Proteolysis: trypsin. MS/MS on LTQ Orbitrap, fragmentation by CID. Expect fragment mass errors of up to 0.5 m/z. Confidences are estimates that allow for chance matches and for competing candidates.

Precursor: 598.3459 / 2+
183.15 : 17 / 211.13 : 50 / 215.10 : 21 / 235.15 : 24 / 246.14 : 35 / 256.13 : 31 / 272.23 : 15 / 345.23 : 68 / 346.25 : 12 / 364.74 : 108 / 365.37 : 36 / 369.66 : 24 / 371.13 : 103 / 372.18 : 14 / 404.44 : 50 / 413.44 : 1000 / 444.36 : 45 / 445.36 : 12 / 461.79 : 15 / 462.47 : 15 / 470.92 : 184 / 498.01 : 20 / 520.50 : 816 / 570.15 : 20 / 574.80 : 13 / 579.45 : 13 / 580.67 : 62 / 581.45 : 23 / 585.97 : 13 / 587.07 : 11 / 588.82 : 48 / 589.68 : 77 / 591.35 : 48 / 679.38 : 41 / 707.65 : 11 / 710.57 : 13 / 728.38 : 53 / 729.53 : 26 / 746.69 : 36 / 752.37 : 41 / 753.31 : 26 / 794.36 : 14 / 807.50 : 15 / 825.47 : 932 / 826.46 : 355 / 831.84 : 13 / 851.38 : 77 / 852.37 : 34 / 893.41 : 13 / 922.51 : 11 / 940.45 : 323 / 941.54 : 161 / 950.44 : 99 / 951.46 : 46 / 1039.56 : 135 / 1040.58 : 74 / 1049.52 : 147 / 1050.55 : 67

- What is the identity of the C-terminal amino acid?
  K = lysine.

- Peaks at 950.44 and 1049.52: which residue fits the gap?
  Taking the difference yields 99.08, in agreement with valine (V), residue mass 99.07.

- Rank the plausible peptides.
  GVVDPHFVVVK
Conf.: near certain, 99%
Next best: none in contention

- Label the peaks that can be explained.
  y2 at 246.14 | y3 at 345.23 | y4 at 444.36 | y5 at 591.35 | y6 at 728.38 | y6^2+ at 364.74 | y7 at 825.47 | y7^2+ at 413.44 | y8 at 940.45 | y8^2+ at 470.92 | y9 at 1039.56 | y9^2+ at 520.50 | b3 at 256.13 | b4 at 371.13 | b7 at 752.37 | b8 at 851.38 | b9 at 950.44 | b10 at 1049.52 | b4 isotope at 372.18 | y4 isotope at 445.36 | y6 isotope at 729.53 | y7 isotope at 826.46 | b8 isotope at 852.37 | y8 isotope at 941.54 | b9 isotope at 951.46 | y9 isotope at 1040.58 | b10 isotope at 1050.55

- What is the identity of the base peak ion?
  You are looking at y7^2+ at m/z 413.44, which corresponds to the last 7 residues (PHFVVVK), charge 2+.